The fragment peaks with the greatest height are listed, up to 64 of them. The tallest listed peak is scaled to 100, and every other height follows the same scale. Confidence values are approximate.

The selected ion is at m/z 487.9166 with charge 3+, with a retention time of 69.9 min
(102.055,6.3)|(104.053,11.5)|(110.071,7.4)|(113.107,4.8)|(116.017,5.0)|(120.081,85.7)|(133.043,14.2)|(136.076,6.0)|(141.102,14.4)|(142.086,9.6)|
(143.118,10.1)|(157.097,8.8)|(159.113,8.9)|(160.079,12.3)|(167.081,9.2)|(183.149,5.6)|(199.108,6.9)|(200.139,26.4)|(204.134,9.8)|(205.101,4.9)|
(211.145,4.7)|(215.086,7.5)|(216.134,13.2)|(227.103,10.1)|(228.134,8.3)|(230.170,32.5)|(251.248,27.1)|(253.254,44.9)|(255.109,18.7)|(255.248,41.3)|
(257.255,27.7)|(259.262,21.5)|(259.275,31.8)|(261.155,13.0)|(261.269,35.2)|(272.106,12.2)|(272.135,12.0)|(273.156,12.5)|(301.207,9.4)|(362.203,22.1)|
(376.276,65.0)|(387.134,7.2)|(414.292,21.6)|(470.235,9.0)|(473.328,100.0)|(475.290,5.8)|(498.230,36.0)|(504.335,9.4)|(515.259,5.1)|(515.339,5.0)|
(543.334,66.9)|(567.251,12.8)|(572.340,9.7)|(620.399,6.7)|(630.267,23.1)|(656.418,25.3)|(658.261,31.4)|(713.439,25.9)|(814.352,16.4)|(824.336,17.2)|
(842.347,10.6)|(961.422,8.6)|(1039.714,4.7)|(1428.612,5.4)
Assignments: y2 473.328, Imm-F 120.081, y1 376.276, b4 498.230, cleaved tag 230.170, b5 658.261, a5 630.267, b2-NH3 255.109, b7-H2O 824.336, a7 814.352, Imm-C(cam) 133.043, b2 272.135, b7 842.347, a4 470.235, internal PEC(+57.02) 387.134, y3 620.399, Imm-E 102.055
Call: DRPEC(+57.02)PSFPK(+229.16), 99%
PTMs: carbamidomethylation on C5 and a TMT 6/10/11-plex tag on K10
Monoisotopic mass: 1460.7285 Da
Error: -0.4 ppm
Backbone bonds with an ion: 6 of 9
Observed mass: 1460.728 Da

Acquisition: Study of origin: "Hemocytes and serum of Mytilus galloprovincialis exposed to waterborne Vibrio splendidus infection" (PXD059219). Organism: Mytilus galloprovincialis. Mediterranean mussels were challenged with waterborne Vibrio splendidus for 24 hours and hemolymph proteomes were compared with unchallenged controls. Hemocytes and serum were analysed separately, each as a TMT 10-plex of 5 control and 5 infected pools, fractionated into 8 high-pH fractions. Conditions of this sample: run type: fraction series; material: hemocytes; tmt mix: 5 control and 5 Vibrio splendidus infected pools; fraction: high pH fraction 3. Peptides were produced with trypsin as the protease. These spectra were measured on LTQ Orbitrap Elite.